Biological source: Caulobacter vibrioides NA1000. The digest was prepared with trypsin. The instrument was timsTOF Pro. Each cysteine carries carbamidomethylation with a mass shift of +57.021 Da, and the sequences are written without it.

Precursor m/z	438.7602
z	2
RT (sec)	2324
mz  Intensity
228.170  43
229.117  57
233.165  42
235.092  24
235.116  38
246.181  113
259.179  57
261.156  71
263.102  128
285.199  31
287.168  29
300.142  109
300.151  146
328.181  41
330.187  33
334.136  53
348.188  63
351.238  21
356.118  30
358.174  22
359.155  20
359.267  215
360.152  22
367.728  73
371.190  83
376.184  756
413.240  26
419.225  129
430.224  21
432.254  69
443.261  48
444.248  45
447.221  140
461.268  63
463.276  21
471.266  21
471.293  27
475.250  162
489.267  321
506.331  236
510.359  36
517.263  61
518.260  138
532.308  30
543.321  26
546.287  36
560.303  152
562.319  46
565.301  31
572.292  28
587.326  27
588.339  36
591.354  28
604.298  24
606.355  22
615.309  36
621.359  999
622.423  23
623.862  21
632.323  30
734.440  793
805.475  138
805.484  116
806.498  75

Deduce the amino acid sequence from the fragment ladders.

For the precursor at m/z 438.7602 in charge state 2+, the neutral mass is 875.506 Da.

y ladder, read from the C-terminal end, beginning with water plus a proton (19.018):
y2 246.181: +227.163 = a mass that would fit K + V
y3 359.267: +113.086 = L/I
y4 506.331: +147.064 = F
y5 621.359: +115.028 = D
y6 734.440: +113.081 = L/I
y7 805.484: +71.044 = A
From the last y ion to the whole peptide (MH+): 71.03 = A

The b ladder begins at 1.007 (a proton) and is read from the N-terminus:
b(n) 371.190: +370.183 = a gap, not read here
b(n) 518.260: +147.070 = F
MH+ minus water minus the last b ion: 340.24 = a gap, not read here

These singly charged ions give only part of the sequence: AALDFL[227.163]. I and L are not distinguished.

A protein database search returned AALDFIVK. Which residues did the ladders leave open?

- VK: calculated 227.163, observed 227.163
Its calculated mass is 875.512 Da, and the precursor gives 875.506.

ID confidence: very strong
What each peak is: 621.359 y5 | 734.440 y6 | 376.184 int. LDF | 489.267 int. LDFI | 506.331 y4 | 359.267 y3 | 447.221 int. ALDF | 518.260 b5 | 263.102 int. DF | 805.484 y7 | 246.181 y2 | 371.190 b4 | 367.728 y6²⁺ | 229.117 int. LD | 228.170 a3